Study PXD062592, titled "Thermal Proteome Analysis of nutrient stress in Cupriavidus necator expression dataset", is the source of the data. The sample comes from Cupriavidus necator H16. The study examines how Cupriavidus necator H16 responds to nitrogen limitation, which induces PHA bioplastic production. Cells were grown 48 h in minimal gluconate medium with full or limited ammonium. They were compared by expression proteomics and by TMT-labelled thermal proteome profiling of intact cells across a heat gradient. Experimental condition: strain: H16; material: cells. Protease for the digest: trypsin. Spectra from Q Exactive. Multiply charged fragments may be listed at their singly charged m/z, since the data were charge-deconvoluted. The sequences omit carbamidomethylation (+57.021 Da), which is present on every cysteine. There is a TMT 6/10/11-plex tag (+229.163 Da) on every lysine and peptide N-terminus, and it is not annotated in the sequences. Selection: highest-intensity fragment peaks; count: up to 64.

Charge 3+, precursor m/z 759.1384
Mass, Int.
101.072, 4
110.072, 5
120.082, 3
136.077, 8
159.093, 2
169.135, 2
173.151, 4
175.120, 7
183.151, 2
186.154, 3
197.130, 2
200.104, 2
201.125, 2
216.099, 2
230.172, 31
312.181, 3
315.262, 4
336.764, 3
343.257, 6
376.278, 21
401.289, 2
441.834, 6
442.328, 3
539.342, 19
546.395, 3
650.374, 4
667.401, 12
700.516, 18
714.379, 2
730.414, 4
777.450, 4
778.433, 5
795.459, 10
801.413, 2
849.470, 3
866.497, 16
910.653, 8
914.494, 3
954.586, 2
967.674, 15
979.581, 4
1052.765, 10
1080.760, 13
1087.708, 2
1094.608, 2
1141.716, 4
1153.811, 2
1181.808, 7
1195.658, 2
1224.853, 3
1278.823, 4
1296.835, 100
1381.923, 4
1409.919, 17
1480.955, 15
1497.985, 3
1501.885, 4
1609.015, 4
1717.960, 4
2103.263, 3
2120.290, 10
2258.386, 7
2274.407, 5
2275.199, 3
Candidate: IKPIGLTDIAQQYK
Assignment confidence: confident
Also possible: n/a
Modifications: only the fixed ones
Elemental formula: C97[13C]12H182N21[15N]3O27
Intensity explained: 77%
Bonds covered: 12 of 13
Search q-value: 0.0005
Measured neutral mass: 2274.393 Da
Residues whose order the peaks leave open: P3-I4
Assignments: 101.072 immonium Q, 136.077 immonium Y, 200.104 internal-AQ, 230.172 whole tag, 315.262 a1, 343.257 b1, 376.278 y1, 539.342 y2, 650.374 y3-NH3, 667.401 y3, 700.516 b2, 777.450 y4-H2O, 778.433 y4-NH3, 795.459 y4, 849.470 y5-NH3, 866.497 y5, 910.653 b4, 967.674 b5, 979.581 y6, 1052.765 a6, 1080.760 b6, 1094.608 y7, 1153.811 a7, 1181.808 b7, 1195.658 y8, 1278.823 b8-H2O, 1296.835 b8, 1381.923 a9, 1409.919 b9, 1480.955 b10, 1609.015 b11